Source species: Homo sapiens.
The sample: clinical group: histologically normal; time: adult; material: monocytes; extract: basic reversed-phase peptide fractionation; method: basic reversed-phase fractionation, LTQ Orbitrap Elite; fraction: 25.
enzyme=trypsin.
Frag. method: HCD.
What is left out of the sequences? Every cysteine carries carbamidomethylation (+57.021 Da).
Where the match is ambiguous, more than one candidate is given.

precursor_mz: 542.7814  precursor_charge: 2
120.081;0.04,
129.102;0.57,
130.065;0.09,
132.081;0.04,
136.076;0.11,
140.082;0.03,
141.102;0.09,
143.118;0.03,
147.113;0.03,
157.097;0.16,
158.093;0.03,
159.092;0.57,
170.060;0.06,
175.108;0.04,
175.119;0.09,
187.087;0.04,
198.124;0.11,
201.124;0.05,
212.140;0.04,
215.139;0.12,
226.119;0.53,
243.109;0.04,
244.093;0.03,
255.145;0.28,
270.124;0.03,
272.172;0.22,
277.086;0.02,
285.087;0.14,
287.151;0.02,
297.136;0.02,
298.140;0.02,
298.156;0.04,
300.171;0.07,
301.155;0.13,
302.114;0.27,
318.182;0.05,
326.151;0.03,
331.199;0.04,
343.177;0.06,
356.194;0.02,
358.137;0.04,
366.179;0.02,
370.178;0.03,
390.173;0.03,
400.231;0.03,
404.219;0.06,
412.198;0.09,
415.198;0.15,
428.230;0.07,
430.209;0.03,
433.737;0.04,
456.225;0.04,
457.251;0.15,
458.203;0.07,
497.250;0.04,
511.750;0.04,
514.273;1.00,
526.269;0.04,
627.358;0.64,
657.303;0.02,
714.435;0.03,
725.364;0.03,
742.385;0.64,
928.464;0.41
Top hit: (+43.01)-IWDIGGQPR
Conf.: about even, 50%
Other possibilities: (+43.01)-LWDIGGQPR (about even, 50%)
Measured neutral mass: 1083.548 Da
Peak annotations under the best match:
ion	m/z
y5	514.273
y7	742.385
y6	627.358
immonium W	159.092
a1	129.102
internal-QP	226.119
y8	928.464
y2-NH3	255.145
internal-WD	302.114
y2	272.172
b1	157.097
y4	457.251
internal-WDI	415.198
internal-QP-CO	198.124
y1	175.119
b3	458.203
b2	343.177
internal-GGQ	243.109
y5-NH3	497.250
y8-NH3++	456.225
y7-NH3	725.364
y3	400.231
y1-NH3	158.093
a3	430.209
internal-IGGQ	356.194